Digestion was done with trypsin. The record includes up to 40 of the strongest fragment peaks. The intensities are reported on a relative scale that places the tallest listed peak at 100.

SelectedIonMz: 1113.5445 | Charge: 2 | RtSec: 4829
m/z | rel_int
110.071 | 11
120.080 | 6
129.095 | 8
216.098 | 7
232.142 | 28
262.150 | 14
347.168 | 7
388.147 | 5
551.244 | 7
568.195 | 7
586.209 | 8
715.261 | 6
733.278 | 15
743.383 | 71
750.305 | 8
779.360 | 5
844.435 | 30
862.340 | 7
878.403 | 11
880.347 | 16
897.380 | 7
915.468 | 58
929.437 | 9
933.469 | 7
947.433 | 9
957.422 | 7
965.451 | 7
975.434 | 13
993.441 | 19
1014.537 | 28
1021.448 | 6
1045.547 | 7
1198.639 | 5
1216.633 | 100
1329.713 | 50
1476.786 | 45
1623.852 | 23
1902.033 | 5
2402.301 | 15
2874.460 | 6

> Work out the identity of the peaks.
120.080 → imm. F
216.098 → int. TN
232.142 → y2
347.168 → y3
388.147 → b4
586.209 → b6-NH3
733.278 → b7-NH3
743.383 → y6
750.305 → b7
844.435 → y7
880.347 → b8-NH3
897.380 → b8
915.468 → y8
993.441 → b9-NH3
1014.537 → y9
1216.633 → y11
1329.713 → y12
1476.786 → y13
1623.852 → y14

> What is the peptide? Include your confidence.
DTNGSQFFITTVATPWLDGR (confidence 99%)

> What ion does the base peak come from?
Ion: y11. m/z: 1216.633. Corresponds to the last 11 residues (TTVATPWLDGR), charge 1+.

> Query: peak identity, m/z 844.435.
That's y7 at m/z 844.435, in other words the last 7 residues (TPWLDGR), charge 1+.

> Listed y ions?
y2, y3, y6, y7, y8, y9, y11, y12, y13 and y14.